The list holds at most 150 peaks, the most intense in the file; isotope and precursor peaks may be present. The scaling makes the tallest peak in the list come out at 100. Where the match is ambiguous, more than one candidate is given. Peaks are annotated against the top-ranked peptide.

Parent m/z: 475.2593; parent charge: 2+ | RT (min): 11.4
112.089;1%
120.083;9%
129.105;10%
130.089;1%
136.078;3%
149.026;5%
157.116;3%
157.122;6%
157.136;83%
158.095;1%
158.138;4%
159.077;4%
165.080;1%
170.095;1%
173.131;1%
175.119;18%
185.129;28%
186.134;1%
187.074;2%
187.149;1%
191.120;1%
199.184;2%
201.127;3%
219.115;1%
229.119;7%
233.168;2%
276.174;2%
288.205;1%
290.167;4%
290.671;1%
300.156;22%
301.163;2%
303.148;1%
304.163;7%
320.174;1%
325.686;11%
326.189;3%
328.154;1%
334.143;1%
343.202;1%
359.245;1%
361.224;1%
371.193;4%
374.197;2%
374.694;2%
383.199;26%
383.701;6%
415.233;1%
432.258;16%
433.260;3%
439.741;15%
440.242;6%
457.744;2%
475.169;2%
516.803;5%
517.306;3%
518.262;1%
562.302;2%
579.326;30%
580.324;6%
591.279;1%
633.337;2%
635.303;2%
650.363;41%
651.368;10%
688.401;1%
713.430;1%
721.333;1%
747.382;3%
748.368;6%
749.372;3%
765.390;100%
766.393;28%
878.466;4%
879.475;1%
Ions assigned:
765.390 y6
157.136 a2
650.363 y5
579.326 y4
185.129 b2
766.393 y6 isotope
383.199 y6^2
300.156 b3
175.119 y1
432.258 y3
439.741 y7^2
325.686 y5^2
651.368 y5 isotope
120.083 imm. F
229.119 int(LD)
304.163 y2
383.701 y6^2 isotope
748.368 y6-NH3
440.242 y7^2 isotope
580.324 y4 isotope
290.167 y4^2
158.138 a2 isotope
371.193 b4
433.260 y3 isotope
749.372 y6-NH3 isotope
747.382 y6-H2O
326.189 y5^2 isotope
633.337 y5-NH3
562.302 y4-NH3
374.197 y6-H2O^2
415.233 y3-NH3
191.120 int(AF-CO)
290.671 y4^2 isotope
334.143 int(DAF)
158.095 y1-NH3
219.115 int(AF)
518.262 b5
186.134 b2 isotope
Likeliest peptide: ALDAFKER (confident, 99%)
Chemical formula: C42H68N12O13 | Calculated monoisotopic mass: 948.5029 Da | Mass error: +1.2 ppm | Explained intensity: 87% | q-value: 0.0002 | Source protein: 2-Cys peroxiredoxin (tpx1, Q9N699) | Organism: Plasmodium falciparum | Measured neutral mass: 948.504 Da

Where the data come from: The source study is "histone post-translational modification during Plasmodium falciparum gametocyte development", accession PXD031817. Sample species: Plasmodium falciparum 3D7. Sample details: strain: 3D7; material: gametocytes; extract: acid-extracted histones, in-gel digest. Peptides were generated by digestion with trypsin. The spectra were recorded on Q Exactive Plus.